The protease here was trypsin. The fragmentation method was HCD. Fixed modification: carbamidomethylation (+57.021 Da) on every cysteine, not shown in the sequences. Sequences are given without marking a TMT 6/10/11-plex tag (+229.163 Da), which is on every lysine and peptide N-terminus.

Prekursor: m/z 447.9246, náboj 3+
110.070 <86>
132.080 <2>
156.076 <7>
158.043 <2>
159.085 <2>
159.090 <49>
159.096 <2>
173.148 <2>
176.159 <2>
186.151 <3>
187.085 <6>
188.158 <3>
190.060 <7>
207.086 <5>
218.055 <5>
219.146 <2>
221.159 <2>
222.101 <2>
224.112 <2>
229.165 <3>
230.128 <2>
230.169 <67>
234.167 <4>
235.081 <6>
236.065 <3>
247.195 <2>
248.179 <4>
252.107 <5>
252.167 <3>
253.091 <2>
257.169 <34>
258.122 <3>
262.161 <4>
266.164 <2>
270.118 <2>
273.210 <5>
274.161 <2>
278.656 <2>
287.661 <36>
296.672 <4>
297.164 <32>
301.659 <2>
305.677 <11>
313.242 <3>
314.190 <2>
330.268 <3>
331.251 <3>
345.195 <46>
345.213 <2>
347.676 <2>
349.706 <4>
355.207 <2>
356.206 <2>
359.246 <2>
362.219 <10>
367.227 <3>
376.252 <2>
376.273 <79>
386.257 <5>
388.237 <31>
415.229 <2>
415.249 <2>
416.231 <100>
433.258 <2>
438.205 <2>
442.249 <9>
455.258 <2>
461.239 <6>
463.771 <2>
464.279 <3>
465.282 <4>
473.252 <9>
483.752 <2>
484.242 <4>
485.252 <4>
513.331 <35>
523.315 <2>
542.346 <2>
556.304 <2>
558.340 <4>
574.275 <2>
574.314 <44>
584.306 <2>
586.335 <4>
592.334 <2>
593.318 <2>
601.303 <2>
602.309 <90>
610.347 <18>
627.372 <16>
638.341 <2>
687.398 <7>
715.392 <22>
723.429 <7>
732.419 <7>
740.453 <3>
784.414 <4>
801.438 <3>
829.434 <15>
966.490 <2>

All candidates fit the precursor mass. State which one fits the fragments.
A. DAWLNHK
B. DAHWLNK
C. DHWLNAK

A (DAWLNHK). b and y ions with a match: 14 for A, 6 for B and 4 for C.

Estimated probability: 99%
Marked peaks:
| m/z | ion |
|---|---|
| 110.07 | H immonium |
| 159.09 | W immonium |
| 224.11 | NH-28 internal |
| 230.13 | AW-28 internal |
| 230.17 | cleaved tag |
| 252.11 | NH internal |
| 257.17 | y2^2 |
| 258.12 | AW internal |
| 305.68 | y3-17^2 |
| 314.19 | y3^2 |
| 345.20 | b1 |
| 359.25 | y1-17 |
| 362.22 | y4-17^2 |
| 376.27 | y1 |
| 388.24 | a2 |
| 416.23 | b2 |
| 442.25 | prec-17^3 |
| 455.26 | y5-17^2 |
| 463.77 | y5^2 |
| 483.75 | b6^2 |
| 513.33 | y2 |
| 574.31 | a3 |
| 602.31 | b3 |
| 610.35 | y3-17 |
| 627.37 | y3 |
| 687.40 | a4 |
| 715.39 | b4 |
| 723.43 | y4-17 |
| 740.45 | y4 |
| 801.44 | a5 |
| 829.43 | b5 |
| 966.49 | b6 |